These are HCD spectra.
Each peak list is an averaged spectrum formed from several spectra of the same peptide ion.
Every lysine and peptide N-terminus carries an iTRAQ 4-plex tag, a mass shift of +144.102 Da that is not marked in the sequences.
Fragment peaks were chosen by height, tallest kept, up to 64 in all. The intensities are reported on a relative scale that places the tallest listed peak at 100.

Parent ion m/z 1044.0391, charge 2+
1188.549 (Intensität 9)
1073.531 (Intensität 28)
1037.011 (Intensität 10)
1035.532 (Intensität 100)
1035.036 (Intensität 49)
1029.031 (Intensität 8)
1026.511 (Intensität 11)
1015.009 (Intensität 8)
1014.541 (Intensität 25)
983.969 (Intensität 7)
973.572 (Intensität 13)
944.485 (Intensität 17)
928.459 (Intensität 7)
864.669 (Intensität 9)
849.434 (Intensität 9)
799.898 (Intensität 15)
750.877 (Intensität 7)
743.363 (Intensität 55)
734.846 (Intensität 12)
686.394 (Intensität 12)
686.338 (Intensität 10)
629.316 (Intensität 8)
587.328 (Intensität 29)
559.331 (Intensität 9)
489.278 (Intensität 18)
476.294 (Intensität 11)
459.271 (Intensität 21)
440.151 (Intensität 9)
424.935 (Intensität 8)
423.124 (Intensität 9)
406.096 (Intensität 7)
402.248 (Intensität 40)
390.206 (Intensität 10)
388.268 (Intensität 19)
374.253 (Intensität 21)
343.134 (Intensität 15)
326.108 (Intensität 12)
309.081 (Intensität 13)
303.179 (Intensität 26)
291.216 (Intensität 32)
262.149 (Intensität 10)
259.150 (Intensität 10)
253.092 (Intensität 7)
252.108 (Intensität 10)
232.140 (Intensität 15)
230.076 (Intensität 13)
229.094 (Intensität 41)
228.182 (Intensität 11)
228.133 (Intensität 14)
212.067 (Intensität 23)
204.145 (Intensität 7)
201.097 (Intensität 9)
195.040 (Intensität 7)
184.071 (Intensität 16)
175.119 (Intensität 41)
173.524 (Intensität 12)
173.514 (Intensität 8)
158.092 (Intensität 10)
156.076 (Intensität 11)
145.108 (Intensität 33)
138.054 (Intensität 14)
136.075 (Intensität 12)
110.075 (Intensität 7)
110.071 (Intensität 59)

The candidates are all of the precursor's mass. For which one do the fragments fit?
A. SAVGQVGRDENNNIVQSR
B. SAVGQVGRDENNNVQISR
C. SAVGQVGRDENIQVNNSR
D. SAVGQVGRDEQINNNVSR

A, peptide SAVGQVGRDENNNIVQSR.

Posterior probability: 99%
Interpreted peaks:
cleaved tag	145.11
y(1)-NH3	158.09
y(1)	175.12
int. NN-CO	201.10
a(1)	204.15
int. QV	228.13
int. NN	229.09
b(1)	232.14
y(2)	262.15
b(2)	303.18
int. NNN	343.13
a(3)	374.25
y(3)	390.21
b(3)	402.25
b(4)	459.27
y(4)	489.28
a(5)	559.33
b(5)	587.33
b(11)++	629.32
b(12)++	686.34
b(6)	686.39
b(13)-NH3++	734.85
b(13)++	743.36
y(13)++	750.88
b(14)++	799.90
b(15)++	849.43
y(17)++	928.46
y(8)	944.49
b(9)	1014.54
precursor-H2O++	1035.04
precursor-NH3++	1035.53
y(9)	1073.53
y(10)	1188.55